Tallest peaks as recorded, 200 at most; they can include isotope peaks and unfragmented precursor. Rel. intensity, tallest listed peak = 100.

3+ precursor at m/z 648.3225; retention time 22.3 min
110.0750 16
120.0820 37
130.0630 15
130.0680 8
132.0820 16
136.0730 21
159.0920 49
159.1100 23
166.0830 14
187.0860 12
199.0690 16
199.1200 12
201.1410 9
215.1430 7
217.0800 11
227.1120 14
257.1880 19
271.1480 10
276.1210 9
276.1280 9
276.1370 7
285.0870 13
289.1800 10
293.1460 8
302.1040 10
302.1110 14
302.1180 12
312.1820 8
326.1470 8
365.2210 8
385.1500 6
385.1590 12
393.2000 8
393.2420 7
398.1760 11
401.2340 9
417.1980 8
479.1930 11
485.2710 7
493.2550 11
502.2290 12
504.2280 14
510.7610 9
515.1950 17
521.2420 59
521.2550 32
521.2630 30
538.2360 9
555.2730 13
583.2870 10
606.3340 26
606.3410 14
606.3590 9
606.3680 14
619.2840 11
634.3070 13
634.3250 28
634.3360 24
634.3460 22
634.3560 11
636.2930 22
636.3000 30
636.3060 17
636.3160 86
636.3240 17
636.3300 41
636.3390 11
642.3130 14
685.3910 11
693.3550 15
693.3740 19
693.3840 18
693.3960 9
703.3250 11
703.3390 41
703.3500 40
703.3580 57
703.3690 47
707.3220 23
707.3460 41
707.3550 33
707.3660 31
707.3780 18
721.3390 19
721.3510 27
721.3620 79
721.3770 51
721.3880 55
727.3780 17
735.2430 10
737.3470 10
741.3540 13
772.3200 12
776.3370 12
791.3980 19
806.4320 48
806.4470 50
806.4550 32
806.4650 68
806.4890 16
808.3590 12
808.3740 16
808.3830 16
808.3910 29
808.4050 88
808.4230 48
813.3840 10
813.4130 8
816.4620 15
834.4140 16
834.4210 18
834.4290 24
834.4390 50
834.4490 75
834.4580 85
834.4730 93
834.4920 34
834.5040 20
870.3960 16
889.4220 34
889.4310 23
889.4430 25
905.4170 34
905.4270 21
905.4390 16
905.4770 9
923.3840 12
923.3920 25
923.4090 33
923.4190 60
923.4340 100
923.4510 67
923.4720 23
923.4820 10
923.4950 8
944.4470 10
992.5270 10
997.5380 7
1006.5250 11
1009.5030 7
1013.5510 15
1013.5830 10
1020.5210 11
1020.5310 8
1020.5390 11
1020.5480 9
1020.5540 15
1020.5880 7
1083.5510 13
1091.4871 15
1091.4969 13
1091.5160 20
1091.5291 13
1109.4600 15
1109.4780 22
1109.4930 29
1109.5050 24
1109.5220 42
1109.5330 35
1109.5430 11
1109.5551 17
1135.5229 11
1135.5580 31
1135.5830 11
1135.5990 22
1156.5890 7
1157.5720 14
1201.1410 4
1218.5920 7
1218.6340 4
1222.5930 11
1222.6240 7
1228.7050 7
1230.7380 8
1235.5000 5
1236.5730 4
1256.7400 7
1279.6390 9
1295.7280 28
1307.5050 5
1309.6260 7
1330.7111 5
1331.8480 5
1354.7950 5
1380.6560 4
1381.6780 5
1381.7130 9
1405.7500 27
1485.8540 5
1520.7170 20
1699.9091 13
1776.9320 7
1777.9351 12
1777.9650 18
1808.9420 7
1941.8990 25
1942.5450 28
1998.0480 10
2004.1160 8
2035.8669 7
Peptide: RSYNISIWDTAGREQF
Confidence in the match: 99%
Mods: none
Chemical formula: C86H127N25O27
Matched intensity: 24%
Cleavages seen: 10 of 15
Source protein: Ras-related protein Rab-20 (RAB20, Q9NX57)
Residues: 47-62
Protein's organism: Homo sapiens
Precursor neutral mass: 1941.946 Da
Stretches of unproven order: R1-N4, G12-R13, E14-Q15
Explained peaks:
721.3620 → b6
834.4490 → b7
923.4190 → y8
521.2420 → b4
806.4470 → a7
159.0920 → immonium W
703.3390 → y12-17^2
707.3460 → y6
703.3500 → b6-18
120.0820 → immonium F
905.4170 → y8-18
1135.5580 → b9
808.3910 → y7
606.3340 → a5
634.3360 → b5
1109.5050 → y9
889.4310 → b15^2
136.0730 → immonium Y
1520.7170 → b13
693.3740 → a6
636.3060 → y5
816.4620 → b7-18
1091.4871 → y9-18
1020.5540 → b8
504.2280 → b4-17
227.1120 → b2-17
166.0830 → y1
642.3130 → parent-18^3
502.2290 → int(SIWD)
1222.5930 → y10
619.2840 → y5-17
493.2550 → a4
992.5270 → a8
510.7610 → b8^2
276.1370 → y2-18
1309.6260 → y11
1218.5920 → b10-18
1236.5730 → b10

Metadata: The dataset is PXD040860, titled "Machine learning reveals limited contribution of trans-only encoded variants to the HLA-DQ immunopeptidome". Material from Homo sapiens was analysed. Conditions of this sample: run type: fraction series; strain: IHW09060; material: HLA-homozygous B lymphoblastoid cells; medium: RPMI with 15% fetal bovine serum and sodium pyruvate; extract: HLA-DQ-bound peptides (SPVL3 antibody affinity eluate); fraction: RP-HPLC fraction 23. No enzymatic digestion preceded the measurement of these peptides. Note that the instrument was TripleTOF 5600.